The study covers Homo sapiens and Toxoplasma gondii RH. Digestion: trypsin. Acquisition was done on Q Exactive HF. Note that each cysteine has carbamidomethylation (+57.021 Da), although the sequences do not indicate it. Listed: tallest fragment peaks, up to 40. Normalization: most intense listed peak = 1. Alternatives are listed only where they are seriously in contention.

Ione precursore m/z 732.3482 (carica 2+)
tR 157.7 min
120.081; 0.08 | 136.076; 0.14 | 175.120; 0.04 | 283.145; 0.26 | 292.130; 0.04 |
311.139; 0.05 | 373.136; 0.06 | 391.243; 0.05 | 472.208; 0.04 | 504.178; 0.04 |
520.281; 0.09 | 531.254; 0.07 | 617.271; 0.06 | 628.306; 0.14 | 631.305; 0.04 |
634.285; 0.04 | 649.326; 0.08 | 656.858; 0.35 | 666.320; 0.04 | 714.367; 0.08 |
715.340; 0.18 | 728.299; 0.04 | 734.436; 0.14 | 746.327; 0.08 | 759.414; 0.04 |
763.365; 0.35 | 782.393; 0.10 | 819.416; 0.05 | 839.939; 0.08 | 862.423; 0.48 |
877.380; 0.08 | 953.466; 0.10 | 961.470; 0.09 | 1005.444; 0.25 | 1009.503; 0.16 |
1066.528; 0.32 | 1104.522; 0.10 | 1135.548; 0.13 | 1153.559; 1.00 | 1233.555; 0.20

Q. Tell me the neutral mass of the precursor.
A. 1462.682 Da = 2 × (m/z − 1.00728).

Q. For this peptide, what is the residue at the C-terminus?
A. K = lysine.

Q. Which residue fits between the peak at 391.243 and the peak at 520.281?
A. Observed difference: 129.038. Matching residue: glutamate (E). Residue mass: 129.043.

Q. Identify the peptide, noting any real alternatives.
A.
  YFSGFVNEEMLK | high

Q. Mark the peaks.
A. immonium F at 120.081, immonium Y at 136.076, a_2 at 283.145, FSG internal at 292.130, b_2 at 311.139, NEE internal at 373.136, y_3 at 391.243, VNEE internal at 472.208, NEEM internal at 504.178, y_4 at 520.281, y_5 at 649.326, y_6 at 763.365, y_8 at 1009.503, y_9 at 1066.528, y_10-H2O at 1135.548, y_10 at 1153.559
Probably co-isolated: YGGLHFSDQVEVFSPPGSDR, charge 3, m/z 732.01; its peaks: y_1 at 175.120, y_5 at 531.254, y_6 at 628.306, y_7 at 715.340, b_8 at 877.380, y_9 at 961.470, b_9 at 1005.444, b_11 at 1233.555